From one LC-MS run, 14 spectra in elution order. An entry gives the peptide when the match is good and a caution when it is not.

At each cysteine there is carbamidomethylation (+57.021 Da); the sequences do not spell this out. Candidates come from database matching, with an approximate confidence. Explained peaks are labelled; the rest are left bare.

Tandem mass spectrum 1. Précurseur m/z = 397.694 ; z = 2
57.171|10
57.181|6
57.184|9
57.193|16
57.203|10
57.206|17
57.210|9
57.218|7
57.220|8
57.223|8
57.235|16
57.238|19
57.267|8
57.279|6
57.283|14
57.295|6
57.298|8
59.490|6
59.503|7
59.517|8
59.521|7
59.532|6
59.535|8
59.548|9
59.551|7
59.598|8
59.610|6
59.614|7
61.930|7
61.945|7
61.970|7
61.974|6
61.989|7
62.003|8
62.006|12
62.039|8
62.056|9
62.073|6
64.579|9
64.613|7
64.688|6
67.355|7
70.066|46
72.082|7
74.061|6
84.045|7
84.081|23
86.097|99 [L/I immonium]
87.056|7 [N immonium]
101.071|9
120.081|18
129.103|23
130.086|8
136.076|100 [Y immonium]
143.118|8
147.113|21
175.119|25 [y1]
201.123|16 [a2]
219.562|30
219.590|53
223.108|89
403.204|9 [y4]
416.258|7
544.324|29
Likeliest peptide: LDYNGGR (confidence 75%)

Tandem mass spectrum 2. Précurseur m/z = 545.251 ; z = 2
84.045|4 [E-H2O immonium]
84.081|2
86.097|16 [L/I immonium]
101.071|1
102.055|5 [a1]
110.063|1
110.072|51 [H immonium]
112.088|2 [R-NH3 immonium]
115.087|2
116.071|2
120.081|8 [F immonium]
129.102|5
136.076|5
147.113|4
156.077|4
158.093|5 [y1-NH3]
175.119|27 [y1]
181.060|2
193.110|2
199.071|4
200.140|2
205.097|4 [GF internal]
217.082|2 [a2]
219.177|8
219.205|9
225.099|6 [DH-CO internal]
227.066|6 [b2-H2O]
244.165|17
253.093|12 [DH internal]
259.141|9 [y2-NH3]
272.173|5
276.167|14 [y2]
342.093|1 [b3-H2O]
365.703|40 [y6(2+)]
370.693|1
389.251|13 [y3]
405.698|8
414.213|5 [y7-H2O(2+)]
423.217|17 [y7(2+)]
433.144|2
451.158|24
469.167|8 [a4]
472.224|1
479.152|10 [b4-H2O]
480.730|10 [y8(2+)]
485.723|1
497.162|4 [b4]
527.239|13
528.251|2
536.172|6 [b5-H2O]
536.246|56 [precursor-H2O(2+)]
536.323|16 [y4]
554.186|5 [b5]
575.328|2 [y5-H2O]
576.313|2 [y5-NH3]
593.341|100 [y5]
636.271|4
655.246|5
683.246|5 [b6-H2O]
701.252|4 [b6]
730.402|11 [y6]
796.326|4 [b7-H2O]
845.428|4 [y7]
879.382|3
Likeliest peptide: EDDHGFITR (confidence 99%)
Bonds covered: 8 of 8
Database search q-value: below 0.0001

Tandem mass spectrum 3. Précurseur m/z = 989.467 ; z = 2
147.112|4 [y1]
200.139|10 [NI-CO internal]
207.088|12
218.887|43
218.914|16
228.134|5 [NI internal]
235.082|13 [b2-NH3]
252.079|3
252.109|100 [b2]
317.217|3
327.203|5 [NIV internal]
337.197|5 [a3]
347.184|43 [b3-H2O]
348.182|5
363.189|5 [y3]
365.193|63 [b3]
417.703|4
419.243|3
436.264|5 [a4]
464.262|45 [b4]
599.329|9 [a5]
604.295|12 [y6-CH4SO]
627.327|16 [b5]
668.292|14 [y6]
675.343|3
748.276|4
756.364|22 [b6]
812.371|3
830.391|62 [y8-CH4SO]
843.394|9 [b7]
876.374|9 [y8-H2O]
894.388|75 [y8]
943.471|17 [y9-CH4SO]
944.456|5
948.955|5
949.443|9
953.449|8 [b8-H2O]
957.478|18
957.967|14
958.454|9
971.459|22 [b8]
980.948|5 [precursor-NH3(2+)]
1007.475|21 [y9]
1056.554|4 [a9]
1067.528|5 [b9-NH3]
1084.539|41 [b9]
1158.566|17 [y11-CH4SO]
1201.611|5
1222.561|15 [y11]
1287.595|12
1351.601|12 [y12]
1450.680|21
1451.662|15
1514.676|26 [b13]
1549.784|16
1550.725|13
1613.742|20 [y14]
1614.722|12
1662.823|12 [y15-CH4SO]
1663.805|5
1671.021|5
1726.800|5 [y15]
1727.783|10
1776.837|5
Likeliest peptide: HNIVYESQLPEGM(+15.99)TSEK (confidence 99%)
Bonds covered: 12 of 16
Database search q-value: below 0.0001

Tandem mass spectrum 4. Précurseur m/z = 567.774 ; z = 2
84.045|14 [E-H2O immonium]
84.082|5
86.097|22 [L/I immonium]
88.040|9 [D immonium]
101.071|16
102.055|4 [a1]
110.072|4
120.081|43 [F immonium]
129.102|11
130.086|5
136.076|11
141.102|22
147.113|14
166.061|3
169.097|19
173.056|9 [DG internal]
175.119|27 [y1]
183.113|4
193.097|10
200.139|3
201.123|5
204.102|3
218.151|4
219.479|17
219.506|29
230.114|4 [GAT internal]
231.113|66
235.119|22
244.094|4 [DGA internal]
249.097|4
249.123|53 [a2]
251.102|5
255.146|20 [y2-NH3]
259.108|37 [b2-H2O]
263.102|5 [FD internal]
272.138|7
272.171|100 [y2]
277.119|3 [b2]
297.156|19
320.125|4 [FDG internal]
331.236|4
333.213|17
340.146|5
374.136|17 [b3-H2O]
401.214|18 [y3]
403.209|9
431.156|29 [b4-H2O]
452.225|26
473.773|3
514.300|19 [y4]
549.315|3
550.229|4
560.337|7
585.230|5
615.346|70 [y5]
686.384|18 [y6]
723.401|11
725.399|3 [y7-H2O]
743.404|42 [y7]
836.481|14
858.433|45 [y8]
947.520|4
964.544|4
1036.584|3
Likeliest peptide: EFDGATLEPR (confidence 99%)
Bonds covered: 8 of 9
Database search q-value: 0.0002

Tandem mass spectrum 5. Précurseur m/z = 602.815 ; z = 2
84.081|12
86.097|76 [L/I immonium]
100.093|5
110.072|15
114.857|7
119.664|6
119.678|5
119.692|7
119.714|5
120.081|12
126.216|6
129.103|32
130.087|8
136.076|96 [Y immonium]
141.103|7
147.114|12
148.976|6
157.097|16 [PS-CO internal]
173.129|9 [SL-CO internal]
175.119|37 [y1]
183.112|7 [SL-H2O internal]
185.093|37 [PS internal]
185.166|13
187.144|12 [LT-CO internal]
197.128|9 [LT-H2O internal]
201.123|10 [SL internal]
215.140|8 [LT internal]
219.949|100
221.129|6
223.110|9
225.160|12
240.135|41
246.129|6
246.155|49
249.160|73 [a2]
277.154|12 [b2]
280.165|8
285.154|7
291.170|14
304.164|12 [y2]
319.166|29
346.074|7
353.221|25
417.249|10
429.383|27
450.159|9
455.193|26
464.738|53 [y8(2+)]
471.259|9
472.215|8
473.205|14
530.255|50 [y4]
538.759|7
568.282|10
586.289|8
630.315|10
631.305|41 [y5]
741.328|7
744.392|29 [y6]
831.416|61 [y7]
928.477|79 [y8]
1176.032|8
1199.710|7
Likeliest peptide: LYPSLTPEER (confidence 99%)
Bonds covered: 7 of 9
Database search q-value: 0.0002

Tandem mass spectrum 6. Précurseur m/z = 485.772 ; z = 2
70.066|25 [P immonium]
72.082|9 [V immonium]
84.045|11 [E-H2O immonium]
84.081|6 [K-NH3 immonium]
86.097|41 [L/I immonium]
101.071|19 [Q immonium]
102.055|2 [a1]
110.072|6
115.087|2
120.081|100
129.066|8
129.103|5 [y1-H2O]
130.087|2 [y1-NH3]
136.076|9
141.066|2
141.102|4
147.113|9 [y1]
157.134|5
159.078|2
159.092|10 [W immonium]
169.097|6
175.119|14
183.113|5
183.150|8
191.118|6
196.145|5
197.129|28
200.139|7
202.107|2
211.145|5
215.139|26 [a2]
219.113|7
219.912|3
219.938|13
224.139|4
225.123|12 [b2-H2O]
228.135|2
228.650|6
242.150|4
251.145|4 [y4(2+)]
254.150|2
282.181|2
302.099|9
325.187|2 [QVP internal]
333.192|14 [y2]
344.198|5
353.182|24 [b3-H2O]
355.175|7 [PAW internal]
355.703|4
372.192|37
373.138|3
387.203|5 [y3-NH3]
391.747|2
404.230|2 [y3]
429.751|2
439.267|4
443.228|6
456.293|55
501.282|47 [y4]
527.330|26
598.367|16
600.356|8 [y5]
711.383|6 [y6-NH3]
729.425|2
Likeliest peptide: EIQVPAWK (confidence 99%)
Bonds covered: 5 of 7
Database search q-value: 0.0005

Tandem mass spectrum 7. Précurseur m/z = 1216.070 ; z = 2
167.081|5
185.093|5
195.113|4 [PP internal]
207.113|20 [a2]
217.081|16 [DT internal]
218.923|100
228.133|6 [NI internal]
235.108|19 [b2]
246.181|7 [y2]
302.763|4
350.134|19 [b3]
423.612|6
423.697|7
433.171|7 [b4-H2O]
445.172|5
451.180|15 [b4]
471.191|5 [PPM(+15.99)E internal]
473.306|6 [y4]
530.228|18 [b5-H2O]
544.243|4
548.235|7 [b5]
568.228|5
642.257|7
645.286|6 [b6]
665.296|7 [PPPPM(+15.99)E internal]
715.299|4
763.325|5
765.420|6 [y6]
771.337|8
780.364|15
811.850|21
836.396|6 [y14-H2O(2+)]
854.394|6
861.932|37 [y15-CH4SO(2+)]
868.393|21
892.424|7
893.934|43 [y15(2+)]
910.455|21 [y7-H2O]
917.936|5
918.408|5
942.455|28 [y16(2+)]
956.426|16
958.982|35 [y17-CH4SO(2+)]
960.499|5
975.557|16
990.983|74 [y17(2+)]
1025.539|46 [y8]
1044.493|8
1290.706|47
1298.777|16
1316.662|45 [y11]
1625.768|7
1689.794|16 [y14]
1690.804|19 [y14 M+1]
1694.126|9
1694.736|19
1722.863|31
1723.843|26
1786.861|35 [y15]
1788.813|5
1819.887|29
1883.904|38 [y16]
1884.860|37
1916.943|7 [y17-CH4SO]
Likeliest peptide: SFDTPPPPM(+15.99)EPGHPYYENIVK (confidence 99%)
Bonds covered: 11 of 20
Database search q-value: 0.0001

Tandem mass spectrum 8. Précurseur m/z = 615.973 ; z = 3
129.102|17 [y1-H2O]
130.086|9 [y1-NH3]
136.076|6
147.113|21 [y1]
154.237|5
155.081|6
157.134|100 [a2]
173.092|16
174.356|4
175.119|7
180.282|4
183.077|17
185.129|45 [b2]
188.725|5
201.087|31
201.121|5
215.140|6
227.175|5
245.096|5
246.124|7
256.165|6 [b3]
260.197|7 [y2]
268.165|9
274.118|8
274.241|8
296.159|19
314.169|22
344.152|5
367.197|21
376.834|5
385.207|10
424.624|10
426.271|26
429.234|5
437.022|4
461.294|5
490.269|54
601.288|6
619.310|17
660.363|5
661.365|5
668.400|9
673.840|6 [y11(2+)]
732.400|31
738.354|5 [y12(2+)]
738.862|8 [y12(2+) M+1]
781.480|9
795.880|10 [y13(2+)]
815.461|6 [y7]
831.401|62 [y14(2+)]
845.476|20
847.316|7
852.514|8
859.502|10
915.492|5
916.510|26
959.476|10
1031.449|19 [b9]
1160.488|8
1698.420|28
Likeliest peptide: ALADEERMDALENQLK (confidence 90%)
Bonds covered: 7 of 15
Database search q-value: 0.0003
Likely co-fragmented peptide: EAIALLEPM(+15.99)VK, charge 2, m/z 615.35; its peaks: 201.087 is b2; 314.169 is b3; 385.207 is b4; 490.269 is y4; 619.310 is y5; 732.400 is y6; 845.476 is y7

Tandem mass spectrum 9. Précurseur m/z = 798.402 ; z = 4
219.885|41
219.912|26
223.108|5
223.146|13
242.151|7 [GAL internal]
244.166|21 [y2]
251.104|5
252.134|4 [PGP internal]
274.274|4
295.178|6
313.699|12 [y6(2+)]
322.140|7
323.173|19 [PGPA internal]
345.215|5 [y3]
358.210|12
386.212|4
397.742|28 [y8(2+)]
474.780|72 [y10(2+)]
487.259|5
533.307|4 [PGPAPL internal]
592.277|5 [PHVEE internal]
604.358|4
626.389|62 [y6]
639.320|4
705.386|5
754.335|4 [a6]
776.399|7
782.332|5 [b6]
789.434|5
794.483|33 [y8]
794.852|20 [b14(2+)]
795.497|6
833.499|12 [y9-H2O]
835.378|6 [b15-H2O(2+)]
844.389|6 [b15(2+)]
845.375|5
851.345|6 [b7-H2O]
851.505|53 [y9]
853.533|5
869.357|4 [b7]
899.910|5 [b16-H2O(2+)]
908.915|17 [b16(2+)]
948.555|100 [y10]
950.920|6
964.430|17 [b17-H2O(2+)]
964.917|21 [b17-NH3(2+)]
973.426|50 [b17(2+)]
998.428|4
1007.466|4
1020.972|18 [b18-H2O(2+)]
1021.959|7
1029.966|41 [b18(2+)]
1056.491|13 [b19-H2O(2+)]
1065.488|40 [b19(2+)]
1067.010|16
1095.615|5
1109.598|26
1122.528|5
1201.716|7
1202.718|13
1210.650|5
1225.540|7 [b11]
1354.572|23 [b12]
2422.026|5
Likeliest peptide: EVQCQHSGALDEPHVEELALPGPAPLATPK (confidence 99%)
Bonds covered: 16 of 29
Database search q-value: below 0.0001

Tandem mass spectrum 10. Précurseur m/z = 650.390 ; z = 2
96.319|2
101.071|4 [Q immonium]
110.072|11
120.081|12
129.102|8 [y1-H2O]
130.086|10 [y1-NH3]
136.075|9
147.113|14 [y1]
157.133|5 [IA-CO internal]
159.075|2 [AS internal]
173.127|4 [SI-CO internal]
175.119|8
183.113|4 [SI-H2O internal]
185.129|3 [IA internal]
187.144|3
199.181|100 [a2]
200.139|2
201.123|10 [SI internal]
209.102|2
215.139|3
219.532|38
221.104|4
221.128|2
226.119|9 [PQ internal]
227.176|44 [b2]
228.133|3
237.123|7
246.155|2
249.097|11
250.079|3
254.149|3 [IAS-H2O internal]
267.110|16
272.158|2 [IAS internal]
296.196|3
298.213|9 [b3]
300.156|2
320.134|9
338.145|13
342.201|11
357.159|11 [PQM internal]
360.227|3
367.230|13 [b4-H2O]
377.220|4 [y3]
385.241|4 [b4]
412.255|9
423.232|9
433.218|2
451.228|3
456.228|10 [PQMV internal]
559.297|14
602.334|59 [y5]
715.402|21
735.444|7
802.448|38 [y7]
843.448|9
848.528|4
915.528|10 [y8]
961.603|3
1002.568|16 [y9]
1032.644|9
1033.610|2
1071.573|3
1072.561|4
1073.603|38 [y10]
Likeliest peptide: LIASISLPQMVK (confidence 99%)
Bonds covered: 7 of 11
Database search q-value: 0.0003

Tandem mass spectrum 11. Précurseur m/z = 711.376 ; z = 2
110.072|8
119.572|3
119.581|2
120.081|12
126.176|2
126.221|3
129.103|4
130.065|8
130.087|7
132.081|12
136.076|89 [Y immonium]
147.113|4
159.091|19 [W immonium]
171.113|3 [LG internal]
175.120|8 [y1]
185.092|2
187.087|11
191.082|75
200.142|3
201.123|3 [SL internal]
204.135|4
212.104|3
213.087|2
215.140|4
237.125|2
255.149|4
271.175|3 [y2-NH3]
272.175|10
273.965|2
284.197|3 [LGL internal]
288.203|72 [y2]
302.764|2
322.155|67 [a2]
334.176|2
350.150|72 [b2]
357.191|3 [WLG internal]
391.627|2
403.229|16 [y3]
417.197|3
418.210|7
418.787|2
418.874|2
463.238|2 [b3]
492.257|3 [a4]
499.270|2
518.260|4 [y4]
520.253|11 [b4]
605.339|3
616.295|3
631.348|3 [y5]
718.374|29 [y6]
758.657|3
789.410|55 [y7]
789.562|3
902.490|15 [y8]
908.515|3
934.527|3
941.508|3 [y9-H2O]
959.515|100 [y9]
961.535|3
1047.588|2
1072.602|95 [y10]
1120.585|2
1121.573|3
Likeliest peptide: YWLGLASLDDLR (confidence 99%)
Bonds covered: 10 of 11
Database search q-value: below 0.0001

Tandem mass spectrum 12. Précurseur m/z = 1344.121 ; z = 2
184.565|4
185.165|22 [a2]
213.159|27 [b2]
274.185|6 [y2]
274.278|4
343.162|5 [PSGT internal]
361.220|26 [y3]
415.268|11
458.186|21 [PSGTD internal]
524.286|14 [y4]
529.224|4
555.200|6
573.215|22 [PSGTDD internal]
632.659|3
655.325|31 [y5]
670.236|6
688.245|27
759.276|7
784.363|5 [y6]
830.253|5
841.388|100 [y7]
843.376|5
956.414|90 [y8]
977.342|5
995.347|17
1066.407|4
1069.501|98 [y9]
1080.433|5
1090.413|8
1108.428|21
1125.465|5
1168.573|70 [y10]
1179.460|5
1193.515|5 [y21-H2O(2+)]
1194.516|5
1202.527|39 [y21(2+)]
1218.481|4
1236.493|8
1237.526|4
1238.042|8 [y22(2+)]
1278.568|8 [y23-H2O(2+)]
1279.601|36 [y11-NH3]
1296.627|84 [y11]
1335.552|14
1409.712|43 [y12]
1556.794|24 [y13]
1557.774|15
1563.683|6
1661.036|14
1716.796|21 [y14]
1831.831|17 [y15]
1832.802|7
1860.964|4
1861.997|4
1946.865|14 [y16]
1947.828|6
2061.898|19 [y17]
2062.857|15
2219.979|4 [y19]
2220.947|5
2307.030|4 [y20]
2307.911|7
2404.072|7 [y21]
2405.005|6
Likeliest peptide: IVAPSGTDDDCFIQVIDGEMYSVR (confidence 99%)
Bonds covered: 20 of 23
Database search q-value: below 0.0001

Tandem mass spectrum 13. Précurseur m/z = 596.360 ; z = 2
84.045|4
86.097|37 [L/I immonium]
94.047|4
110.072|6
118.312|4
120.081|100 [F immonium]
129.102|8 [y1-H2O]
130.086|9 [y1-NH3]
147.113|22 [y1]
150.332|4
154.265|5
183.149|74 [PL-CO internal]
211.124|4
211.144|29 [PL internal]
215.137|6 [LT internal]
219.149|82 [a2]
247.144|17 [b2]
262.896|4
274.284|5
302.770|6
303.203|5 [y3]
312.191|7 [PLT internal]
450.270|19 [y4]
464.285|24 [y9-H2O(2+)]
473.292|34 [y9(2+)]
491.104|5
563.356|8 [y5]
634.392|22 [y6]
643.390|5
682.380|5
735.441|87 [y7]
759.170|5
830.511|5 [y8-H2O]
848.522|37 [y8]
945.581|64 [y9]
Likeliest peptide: VFPLTALFGVK (confidence 99%)
Bonds covered: 8 of 10
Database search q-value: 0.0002

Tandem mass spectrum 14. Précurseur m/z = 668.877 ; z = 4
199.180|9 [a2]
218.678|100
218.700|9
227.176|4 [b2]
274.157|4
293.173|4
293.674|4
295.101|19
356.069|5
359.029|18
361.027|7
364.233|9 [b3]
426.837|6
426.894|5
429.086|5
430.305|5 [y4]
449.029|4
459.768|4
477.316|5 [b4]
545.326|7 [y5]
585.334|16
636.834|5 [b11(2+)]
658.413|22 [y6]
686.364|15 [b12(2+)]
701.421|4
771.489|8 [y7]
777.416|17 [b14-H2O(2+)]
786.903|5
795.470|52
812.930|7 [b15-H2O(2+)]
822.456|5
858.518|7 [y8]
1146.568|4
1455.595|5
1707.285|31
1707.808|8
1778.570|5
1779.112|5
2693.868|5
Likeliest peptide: IIHLLNDQHMGVVTAATSLIDALVK (confidence 90%)
Bonds covered: 10 of 24
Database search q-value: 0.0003

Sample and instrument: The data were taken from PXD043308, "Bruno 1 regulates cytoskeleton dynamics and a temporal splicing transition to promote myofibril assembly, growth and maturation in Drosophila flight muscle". The sample under study is from Drosophila melanogaster. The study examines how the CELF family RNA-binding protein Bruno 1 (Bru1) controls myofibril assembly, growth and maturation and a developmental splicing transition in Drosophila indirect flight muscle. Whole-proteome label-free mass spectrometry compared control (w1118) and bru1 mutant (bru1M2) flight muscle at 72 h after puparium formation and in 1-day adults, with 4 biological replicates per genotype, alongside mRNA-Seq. Recorded for this sample: material: flight muscle. The digest was prepared with trypsin. The instrument in this experiment was Q Exactive HF; ions were fragmented by HCD.